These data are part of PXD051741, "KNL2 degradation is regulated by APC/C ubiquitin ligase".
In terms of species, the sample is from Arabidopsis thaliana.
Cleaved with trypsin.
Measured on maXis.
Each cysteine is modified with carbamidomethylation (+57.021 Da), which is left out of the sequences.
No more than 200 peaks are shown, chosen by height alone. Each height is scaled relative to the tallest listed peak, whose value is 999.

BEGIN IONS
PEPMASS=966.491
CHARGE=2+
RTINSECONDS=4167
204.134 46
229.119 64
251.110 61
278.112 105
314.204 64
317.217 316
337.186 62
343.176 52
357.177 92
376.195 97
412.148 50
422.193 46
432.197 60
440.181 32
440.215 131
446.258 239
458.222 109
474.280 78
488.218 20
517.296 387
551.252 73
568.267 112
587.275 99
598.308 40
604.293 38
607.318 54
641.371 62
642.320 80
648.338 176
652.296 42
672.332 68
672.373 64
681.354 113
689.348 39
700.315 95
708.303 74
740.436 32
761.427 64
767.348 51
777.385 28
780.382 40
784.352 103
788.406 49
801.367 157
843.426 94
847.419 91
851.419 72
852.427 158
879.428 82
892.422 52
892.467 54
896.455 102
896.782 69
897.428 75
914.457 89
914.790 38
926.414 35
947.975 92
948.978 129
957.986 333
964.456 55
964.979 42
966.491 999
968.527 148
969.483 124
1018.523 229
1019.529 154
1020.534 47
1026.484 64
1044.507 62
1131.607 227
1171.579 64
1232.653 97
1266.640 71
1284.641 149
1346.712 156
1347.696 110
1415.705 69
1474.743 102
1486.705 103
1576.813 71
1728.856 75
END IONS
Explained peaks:
204.134,y2 +GK
317.217,y3 +L
446.258,y4 +E
517.296,y5 +A
648.338,y6 +M
761.427,y7 +L
1018.523,y9 +QE
1131.607,y10 +I
1232.653,y11 +T
1346.712,y12 +N
1474.743,y13 +Q
788.406,y14++ +T
852.427,y15++ +Q
229.119,b2 +LD
357.177,b3 +Q
458.222,b4 +T
700.315,b6 +QN
801.367,b7 +T
914.457,b8 +I
1171.579,b10 +QE
1284.641,b11 +L
1415.705,b12 +M
1486.705,b13 +A
1728.856,b15 +EL
843.426,y15-H2O++
440.215,b4-H2O
568.267,b5-H2O
784.352,b7-NH3
896.455,b8-H2O
897.428,b8-NH3
1266.640,b11-H2O
672.332,a6
957.986,p-NH3++
966.491,p++
1019.529,y9 isotope
1020.534,y9 2nd isotope
Putative peptide: LDQTQNTIQELMAELGK
Certainty: very strong
Modifications: none
Stretches of unproven order: L1-D2, Q9-E10, G16-K17